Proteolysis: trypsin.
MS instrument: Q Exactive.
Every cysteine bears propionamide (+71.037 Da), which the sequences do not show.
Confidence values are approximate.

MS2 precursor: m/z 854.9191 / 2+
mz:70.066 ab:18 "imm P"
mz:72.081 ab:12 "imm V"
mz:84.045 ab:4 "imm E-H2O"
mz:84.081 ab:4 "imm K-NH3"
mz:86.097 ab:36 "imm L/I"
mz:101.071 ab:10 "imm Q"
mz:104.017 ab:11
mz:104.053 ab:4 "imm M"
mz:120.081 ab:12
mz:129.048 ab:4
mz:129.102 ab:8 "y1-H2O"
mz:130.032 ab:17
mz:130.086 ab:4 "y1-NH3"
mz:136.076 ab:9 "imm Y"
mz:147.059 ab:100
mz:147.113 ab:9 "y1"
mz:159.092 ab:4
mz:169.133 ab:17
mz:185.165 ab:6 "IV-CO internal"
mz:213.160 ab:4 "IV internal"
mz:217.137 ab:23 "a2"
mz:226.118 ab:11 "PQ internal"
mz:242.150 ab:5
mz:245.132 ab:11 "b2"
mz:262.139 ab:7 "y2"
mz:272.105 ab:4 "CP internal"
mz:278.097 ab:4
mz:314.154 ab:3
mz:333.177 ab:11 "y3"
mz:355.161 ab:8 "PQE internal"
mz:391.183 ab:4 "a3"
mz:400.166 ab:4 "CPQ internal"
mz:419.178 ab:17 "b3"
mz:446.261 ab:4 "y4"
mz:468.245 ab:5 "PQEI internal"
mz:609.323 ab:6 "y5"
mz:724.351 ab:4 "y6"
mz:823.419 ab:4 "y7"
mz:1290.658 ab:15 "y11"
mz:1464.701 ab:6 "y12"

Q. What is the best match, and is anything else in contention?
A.
  LMCPQEIVDYIADK (confidence 0.99)